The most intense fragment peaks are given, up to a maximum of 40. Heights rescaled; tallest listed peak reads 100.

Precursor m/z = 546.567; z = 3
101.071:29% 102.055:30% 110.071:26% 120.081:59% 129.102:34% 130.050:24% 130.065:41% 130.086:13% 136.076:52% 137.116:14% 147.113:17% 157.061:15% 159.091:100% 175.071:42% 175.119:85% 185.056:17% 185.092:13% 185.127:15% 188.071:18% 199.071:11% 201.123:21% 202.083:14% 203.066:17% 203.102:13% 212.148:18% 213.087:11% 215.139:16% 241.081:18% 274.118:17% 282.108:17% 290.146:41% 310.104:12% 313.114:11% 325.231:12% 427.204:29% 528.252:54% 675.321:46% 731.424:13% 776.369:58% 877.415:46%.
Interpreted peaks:
* 175.12 = y1
* 290.15 = y2
* 427.20 = y3
* 528.25 = y4
* 675.32 = y5
* 776.37 = y6
* 877.42 = y7
* 203.07 = b2
* 185.06 = b2-H2O
* 313.11 = b3-H2O
* 175.07 = a2
* 185.09 = internal-TT-H2O
* 203.10 = internal-TT
* 101.07 = Q immonium
* 102.06 = E immonium
* 110.07 = H immonium
* 120.08 = F immonium
* 159.09 = W immonium
Possible identities: {"DSQEDWTTFTHDR": "confident, 99%"}
Chemical formula: C69H96N20O27 | Matched intensity: 63% | Organism: Homo sapiens | Observed mass: 1636.679 Da | Stretches of unproven order: D1-S2, Q3-W6

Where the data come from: organism=Homo sapiens. Conditions of this sample: material: breast tumour tissue (FFPE) spiked with super-SILAC mix. Cleaved with trypsin. Fragmentation | HCD.